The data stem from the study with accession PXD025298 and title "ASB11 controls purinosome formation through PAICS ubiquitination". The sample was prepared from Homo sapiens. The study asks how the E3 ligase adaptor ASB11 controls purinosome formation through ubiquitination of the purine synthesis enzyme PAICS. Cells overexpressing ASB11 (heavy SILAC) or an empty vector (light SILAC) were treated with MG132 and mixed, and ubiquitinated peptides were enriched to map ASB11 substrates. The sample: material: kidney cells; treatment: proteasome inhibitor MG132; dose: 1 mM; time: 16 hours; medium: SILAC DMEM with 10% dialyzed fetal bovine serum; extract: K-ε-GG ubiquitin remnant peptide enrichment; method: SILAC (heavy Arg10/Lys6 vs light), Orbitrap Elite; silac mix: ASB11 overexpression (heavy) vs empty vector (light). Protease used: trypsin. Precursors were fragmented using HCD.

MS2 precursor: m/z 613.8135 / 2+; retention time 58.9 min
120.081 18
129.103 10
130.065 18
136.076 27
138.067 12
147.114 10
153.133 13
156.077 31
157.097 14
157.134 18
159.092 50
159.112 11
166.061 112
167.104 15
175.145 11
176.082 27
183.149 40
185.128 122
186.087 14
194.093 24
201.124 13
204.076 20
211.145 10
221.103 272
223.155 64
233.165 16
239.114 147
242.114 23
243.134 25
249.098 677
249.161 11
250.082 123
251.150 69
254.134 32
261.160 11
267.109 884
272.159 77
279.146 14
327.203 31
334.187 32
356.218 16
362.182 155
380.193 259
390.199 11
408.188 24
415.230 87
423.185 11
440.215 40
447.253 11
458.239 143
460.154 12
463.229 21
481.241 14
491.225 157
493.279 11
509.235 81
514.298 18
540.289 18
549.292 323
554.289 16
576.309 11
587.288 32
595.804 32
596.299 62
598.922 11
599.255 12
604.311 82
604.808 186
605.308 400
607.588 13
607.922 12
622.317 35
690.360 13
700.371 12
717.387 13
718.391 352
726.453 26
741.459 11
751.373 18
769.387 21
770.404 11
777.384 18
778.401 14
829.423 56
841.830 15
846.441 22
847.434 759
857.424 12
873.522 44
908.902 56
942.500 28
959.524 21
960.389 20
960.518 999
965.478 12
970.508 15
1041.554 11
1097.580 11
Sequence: EHLELFWSR[+10.0083] (very high)
Modified residues: a heavy SILAC label on R9; Molecular formula: C51[13C]6H81N11[15N]4O15; Calculated monoisotopic mass: 1225.6119 Da; Precursor mass error: +0.4 ppm; Share of listed intensity explained: 79%; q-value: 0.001; Neutral mass: 1225.612 Da; Order not shown by the fragments: none
Assigned peaks: y7+ at 960.518, b2+ at 267.109, y6+ at 847.434, b2-H2O+ at 249.098, y4+ at 605.308, y5+ at 718.391, y8++ at 549.292, b3+ at 380.193, p-H2O++ at 604.808, b4-H2O+ at 491.225, b3-H2O+ at 362.182, a2+ at 239.114, y3+ at 458.239, y1+ at 185.128, b5-H2O+ at 604.311, b4+ at 509.235, y2+ at 272.159, internal-HL at 251.150, internal-HL-CO at 223.155, y6-H2O+ at 829.423, immonium W at 159.092, b5+ at 622.317, y4-H2O+ at 587.288, y7-H2O+ at 942.500, internal-LE at 243.134, b6+ at 769.387, y8-H2O++ at 540.289, b6-H2O+ at 751.373, immonium F at 120.081, internal-LEL at 356.218, internal-LF-CO at 233.165, a4+ at 481.241, internal-HLEL at 493.279, internal-LF at 261.160, y8+ at 1097.580, internal-ELF at 390.199